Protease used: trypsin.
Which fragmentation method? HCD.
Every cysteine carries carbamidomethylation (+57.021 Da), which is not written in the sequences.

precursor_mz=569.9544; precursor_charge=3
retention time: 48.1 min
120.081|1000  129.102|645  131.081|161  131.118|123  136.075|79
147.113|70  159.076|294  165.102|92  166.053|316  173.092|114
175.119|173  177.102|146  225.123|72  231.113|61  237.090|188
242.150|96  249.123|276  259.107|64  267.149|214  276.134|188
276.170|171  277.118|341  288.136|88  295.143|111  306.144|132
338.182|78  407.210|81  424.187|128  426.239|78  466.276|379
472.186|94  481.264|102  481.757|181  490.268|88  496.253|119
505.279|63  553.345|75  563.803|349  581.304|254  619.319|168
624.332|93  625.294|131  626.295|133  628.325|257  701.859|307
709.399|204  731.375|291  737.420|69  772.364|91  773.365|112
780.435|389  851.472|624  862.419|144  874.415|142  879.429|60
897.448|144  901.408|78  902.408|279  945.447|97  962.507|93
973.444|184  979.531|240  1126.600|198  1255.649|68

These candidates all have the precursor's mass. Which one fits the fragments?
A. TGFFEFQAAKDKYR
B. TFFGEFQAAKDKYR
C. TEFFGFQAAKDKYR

A, which is TGFFEFQAAKDKYR. Matched fragment ions of the b and y series: 17 for A, 15 for B and 12 for C.

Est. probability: 0.99
Fragment assignments: 120.081: Imm-F | 131.081: a2 | 136.075: Imm-Y | 159.076: b2 | 175.119: y1 | 249.123: int(FE-CO) | 259.107: int(FE-H2O) | 267.149: int(FF-CO) | 276.134: int(FQ) | 277.118: int(FE) | 288.136: b3-H2O | 295.143: int(FF) | 306.144: b3 | 338.182: y2 | 424.187: int(FFE) | 426.239: y7++ | 466.276: y3 | 481.264: y8-H2O++ | 481.757: y8-NH3++ | 490.268: y8++ | 563.803: y9++ | 581.304: y4 | 619.319: y10-H2O++ | 628.325: y10++ | 701.859: y11++ | 709.399: y5 | 780.435: y6 | 851.472: y7 | 962.507: y8-NH3 | 979.531: y8 | 1126.600: y9 | 1255.649: y10